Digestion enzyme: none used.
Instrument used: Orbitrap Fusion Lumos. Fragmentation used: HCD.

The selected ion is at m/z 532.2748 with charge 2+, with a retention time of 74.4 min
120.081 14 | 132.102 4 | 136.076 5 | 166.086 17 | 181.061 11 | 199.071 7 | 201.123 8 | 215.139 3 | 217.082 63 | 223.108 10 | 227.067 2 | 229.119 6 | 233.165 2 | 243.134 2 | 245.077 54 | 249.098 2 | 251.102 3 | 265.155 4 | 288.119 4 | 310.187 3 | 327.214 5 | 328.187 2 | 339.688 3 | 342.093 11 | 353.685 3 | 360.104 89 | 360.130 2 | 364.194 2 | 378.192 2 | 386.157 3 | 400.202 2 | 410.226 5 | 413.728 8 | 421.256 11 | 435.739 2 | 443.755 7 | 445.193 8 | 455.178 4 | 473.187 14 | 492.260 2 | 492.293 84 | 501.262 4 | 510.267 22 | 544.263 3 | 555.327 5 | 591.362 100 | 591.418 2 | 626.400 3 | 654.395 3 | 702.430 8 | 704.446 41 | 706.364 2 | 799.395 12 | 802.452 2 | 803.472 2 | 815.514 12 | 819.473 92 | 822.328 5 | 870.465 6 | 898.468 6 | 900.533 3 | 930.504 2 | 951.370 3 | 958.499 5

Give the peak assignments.
y1	166.086
y2	265.155
y3	421.256
y4	492.293
y5	591.362
y6	704.446
y7	819.473
b2	245.077
b3	360.104
b4	473.187
b7	799.395
b7^2	400.202
b8	898.468
y7-NH3	802.452
y8-H2O	930.504
b2-H2O	227.067
b3-H2O	342.093
b4-H2O	455.178
a2	217.082
a4	445.193
a8	870.465
int(DL-CO)	201.123
int(DL)	229.119
int(VAR)	327.214
int(DLV)	328.187
imm F	120.081

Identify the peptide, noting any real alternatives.
DEDLVARVF - high, 99%

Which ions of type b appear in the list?
b2, b3, b4, b7 and b8.